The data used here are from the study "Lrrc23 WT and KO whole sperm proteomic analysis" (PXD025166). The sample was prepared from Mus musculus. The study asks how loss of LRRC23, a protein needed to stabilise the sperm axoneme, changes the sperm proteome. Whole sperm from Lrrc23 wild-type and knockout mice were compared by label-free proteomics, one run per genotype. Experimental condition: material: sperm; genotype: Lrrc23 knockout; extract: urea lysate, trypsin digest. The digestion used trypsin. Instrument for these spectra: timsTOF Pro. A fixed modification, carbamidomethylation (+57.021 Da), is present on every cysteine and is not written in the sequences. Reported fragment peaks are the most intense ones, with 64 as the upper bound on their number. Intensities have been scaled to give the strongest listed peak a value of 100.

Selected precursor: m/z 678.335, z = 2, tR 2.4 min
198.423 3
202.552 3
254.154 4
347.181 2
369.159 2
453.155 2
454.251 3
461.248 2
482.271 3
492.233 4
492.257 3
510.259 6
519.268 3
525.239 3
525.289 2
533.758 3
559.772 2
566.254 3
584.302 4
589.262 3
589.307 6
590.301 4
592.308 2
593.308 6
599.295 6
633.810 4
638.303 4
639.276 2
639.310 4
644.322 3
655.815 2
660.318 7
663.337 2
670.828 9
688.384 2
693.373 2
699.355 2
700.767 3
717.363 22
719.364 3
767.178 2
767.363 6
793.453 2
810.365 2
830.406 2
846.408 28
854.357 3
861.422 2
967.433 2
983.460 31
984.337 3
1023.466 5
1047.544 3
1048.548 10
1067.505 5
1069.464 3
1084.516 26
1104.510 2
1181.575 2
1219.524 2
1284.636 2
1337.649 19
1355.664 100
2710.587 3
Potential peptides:
#1 ASLTHEQQQSAR, near certain, 99%
Molecular formula: C54H90N20O21; Matched intensity: 66%; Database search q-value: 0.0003; From protein: MICOS complex subunit Mic25 (Chchd6, Q91VN4); Residues whose order the peaks leave open: S10-A11
Labelled peaks:
ion	m/z
b3-H2O	254.154
y4	461.248
a5	482.271
y8^2+	492.233
b5-H2O	492.257
b5	510.259
y9-H2O^2+	533.758
y5	589.307
y10-H2O^2+	590.301
y10^2+	599.295
y11-H2O^2+	633.810
b6	639.310
y6-H2O	699.355
y6	717.363
b7	767.363
y7	846.408
y8	983.460
b9	1023.466
y9-NH3	1067.505
y9	1084.516
b11	1181.575
y11	1284.636
p	1355.664